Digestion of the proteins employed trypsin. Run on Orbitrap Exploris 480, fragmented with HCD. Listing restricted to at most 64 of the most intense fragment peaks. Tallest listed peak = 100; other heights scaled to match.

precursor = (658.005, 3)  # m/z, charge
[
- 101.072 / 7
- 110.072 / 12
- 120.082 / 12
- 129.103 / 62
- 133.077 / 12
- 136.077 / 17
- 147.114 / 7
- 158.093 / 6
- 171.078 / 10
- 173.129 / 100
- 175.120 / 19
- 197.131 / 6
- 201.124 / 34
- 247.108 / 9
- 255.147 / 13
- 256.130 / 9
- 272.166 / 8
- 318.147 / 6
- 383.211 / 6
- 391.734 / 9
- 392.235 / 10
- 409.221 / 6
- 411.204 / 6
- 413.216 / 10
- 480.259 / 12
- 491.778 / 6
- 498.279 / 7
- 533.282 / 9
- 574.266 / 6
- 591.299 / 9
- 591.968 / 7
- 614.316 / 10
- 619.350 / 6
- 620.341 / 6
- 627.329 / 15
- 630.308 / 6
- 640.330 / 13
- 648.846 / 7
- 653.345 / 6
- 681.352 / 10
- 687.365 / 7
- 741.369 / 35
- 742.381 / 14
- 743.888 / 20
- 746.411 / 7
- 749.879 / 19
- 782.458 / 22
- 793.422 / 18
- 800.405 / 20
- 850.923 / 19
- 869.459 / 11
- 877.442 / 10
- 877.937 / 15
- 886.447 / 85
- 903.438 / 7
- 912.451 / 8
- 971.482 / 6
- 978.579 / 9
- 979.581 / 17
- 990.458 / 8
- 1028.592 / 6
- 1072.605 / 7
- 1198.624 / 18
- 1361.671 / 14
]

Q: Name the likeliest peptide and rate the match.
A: TVATTHYSELKNFAYAR (confidence 0.99)

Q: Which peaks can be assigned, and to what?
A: 110.072 Imm-H, 120.082 Imm-F, 136.077 Imm-Y, 158.093 y1-17, 173.129 a2, 175.120 y1, 201.124 b2, 272.166 b3, 409.221 y3, 411.204 int(ATTH), 480.259 y4, 491.778 y8(2+), 591.299 y10-17(2+), 627.329 y5, 681.352 y11(2+), 741.369 y6, 749.879 y12(2+), 800.405 y13(2+), 850.923 y14(2+), 869.459 y7, 877.442 y15-18(2+), 877.937 y15-17(2+), 886.447 y15(2+), 990.458 b9, 1198.624 y10, 1361.671 y11